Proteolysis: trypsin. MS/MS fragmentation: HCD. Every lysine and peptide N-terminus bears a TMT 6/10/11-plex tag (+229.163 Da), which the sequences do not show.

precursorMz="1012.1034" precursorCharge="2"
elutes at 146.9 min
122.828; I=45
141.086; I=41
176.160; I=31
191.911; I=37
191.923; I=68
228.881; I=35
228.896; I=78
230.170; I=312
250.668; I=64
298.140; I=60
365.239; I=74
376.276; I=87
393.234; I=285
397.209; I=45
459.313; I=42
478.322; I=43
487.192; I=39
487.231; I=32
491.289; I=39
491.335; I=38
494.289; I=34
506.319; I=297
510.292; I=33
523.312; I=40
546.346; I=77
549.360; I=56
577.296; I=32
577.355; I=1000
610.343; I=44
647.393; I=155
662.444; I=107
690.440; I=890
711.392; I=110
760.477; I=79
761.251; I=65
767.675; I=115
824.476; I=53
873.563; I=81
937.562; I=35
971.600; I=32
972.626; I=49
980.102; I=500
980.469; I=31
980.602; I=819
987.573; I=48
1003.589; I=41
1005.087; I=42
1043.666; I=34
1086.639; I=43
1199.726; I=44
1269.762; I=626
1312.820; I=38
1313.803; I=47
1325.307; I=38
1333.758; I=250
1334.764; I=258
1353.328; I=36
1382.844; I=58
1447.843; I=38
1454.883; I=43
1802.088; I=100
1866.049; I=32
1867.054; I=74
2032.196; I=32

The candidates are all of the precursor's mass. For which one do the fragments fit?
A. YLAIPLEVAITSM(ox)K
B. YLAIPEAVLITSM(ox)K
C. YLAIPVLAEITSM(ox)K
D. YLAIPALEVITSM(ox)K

Which one? B, YLAIPEAVLITSM(ox)K. Counting the matched b and y ions gives 12 for A, 15 for B, 12 for C and 13 for D.

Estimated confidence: 99%
Fragment annotation: 230.17 intact tag, 298.14 int(PEA), 365.24 a1, 376.28 y1, 393.23 b1, 397.21 int(PEAV), 459.31 y2-CH4SO, 478.32 a2, 506.32 b2, 510.29 int(PEAVL), 523.31 y2, 546.35 y3-CH4SO, 549.36 a3, 577.36 b3, 610.34 y3, 647.39 y4-CH4SO, 662.44 a4, 690.44 b4, 711.39 y4, 760.48 y5-CH4SO, 824.48 y5, 873.56 y6-CH4SO, 937.56 y6, 972.63 y7-CH4SO, 980.10 prec-CH4SO^2, 980.60 prec-CH4SO^2+i, 987.57 b7, 1003.59 prec-NH3^2, 1043.67 y8-CH4SO, 1086.64 b8, 1199.73 b9, 1269.76 y10-CH4SO, 1312.82 b10, 1333.76 y10, 1334.76 y10+i, 1382.84 y11-CH4SO